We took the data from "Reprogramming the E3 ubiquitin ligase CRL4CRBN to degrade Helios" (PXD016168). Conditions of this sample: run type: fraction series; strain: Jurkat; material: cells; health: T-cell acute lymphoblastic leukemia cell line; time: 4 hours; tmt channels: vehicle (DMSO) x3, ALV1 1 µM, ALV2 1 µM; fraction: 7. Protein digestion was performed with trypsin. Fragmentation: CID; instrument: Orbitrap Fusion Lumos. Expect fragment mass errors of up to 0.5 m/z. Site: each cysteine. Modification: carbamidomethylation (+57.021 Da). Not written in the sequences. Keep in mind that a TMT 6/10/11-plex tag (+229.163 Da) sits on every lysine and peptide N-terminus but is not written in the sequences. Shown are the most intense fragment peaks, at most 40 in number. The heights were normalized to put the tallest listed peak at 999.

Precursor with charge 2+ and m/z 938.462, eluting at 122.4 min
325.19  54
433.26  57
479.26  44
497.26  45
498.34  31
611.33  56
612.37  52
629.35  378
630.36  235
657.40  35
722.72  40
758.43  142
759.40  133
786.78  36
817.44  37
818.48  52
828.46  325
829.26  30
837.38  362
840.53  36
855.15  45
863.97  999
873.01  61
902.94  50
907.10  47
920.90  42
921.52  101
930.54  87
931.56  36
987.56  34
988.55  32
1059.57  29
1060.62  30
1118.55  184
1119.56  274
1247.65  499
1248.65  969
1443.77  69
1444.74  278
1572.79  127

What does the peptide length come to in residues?
Residues: 15.

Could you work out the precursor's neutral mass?
Mass (neutral) 1874.909 Da, computed as (m/z − 1.00728) × 2.

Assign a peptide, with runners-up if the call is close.
#1 AELNCLGMEPVQTAN - 99%

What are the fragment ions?
| m/z | ion |
|---|---|
| 433.26 | y4 |
| 629.35 | y6 |
| 758.43 | y7 |
| 1059.57 | y10 |
| 657.40 | b4 |
| 817.44 | b5 |
| 930.54 | b6 |
| 987.56 | b7 |
| 1118.55 | b8 |
| 1247.65 | b9 |
| 1443.77 | b11 |
| 611.33 | y6-18 |
| 931.56 | b6 iso1 |

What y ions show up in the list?
y4, y6, y7 and y10.

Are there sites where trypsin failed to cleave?
None.